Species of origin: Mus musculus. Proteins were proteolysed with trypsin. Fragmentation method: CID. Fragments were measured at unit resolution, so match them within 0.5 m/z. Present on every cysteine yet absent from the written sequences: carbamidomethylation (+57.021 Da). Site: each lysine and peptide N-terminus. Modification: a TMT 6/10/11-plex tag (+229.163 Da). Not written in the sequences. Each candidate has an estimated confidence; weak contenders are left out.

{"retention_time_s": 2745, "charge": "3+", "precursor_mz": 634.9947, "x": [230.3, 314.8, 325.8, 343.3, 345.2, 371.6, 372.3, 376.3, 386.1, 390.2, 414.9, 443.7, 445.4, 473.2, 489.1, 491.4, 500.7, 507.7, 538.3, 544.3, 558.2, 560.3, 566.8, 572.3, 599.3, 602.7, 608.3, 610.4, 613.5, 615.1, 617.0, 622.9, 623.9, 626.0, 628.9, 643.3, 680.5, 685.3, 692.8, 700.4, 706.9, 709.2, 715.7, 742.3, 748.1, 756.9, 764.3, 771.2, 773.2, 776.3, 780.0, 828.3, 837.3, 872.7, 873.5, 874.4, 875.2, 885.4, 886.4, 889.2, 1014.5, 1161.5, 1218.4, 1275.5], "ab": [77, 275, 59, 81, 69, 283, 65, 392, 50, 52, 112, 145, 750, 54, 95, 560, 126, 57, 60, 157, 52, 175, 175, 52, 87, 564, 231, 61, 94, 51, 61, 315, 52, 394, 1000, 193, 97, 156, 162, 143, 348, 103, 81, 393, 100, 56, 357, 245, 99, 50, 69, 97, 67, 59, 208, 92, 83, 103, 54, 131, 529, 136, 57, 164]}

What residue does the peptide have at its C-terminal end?
Lysine, symbol K.

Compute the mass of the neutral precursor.
It comes to 1901.962 Da, via (m/z − 1.00728) × 3.

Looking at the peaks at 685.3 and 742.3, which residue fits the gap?
The distance between the peaks is 57.0, which fits the residue mass of glycine (G), 57.0.

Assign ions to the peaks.
y_1 376.3; y_2 491.4; y_3 2+ 314.8; y_4 685.3; y_4 2+ 343.3; y_5 742.3; y_5 2+ 371.6; y_6 889.2; y_8 2+ 538.3; y_9 2+ 566.8; y_10 2+ 602.7; y_12 2+ 680.5; y_13 2+ 715.7; y_14 2+ 780.0; b_1 345.2; b_3 544.3; b_4 643.3; b_5 700.4; b_6 771.2; b_7 828.3; b_7 2+ 414.9; b_8 885.4; b_8 2+ 443.7; b_9 1014.5; b_9 2+ 507.7; b_10 1161.5; b_11 1218.4; b_12 1275.5; b_13 2+ 706.9; b_14 2+ 764.3; y_7-H2O 2+ 500.7; b_10-H2O 2+ 572.3; a_2 or y_6 2+ 445.4; parent-H2O 3+ 628.9; b_8 iso1 886.4

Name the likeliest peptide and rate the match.
DQAVGAGGEFGGHDK
Confidence in the match: secure

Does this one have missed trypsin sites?
The peptide contains none.

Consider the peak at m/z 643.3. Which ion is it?
The ion b_4 gives the peak at m/z 643.3; it corresponds to the first 4 residues (DQAV), charge 1+.